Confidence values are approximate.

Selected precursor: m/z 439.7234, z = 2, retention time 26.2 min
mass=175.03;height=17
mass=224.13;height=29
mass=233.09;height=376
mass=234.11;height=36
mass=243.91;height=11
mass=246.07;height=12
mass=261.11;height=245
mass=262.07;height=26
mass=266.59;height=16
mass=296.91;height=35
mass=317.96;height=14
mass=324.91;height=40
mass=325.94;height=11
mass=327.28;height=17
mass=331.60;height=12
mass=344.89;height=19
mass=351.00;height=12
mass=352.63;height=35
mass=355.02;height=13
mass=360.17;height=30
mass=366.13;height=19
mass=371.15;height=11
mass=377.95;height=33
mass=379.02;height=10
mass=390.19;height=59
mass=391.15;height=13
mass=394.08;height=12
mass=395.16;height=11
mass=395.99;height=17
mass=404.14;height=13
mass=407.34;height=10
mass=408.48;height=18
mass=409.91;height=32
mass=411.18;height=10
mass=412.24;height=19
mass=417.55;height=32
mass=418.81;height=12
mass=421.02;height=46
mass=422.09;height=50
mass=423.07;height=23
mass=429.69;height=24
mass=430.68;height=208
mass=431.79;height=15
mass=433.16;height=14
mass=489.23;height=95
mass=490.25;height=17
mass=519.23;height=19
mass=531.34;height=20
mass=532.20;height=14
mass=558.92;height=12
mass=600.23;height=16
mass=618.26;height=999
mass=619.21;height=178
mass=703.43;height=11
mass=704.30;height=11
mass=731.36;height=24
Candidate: FIEENAR [very high, 99%]
Modifications: none
Chemical formula: C38H59N11O13
Calculated mass: 877.4294 Da
Intensity explained: 72%
Bond coverage: 4 of 6
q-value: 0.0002
From protein: DNA gyrase subunit B (gyrB, A0A1E7YJ33)
Location: 788-794
Protein's organism: Acidithiobacillus caldus
Precursor neutral mass: 877.432 Da
Order taken from the database: N5-R7
Explained peaks: 233.09 [a(2)]; 261.11 [b(2)]; 360.17 [y(3)]; 390.19 [b(3)]; 391.15 [b(3) M+1]; 430.68 [precursor-H2O(2+)]; 489.23 [y(4)]; 490.25 [y(4) M+1]; 618.26 [y(5)]; 619.21 [y(5) M+1]; 731.36 [y(6)]

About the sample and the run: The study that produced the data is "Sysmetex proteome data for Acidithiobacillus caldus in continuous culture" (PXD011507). The origin of the sample is Acidithiobacillus caldus. Reference proteome of the acidophilic sulfur-oxidising bacterium Acidithiobacillus caldus grown axenically in continuous culture, part of a biomining project studying planktonic and biofilm cells of single and mixed acidophile cultures on chalcopyrite. Sample details: strain: DSM 8584; genome: GCF_000175575.2; setting: axenic continuous culture, 38 °C; medium: Mackintosh basal salt medium with 5 mM potassium tetrathionate, pH 2.0. Enzyme: trypsin. Precursors were fragmented using CID; instrument: LTQ Orbitrap Elite. Fragment masses are of low resolution, good to about 0.5 m/z.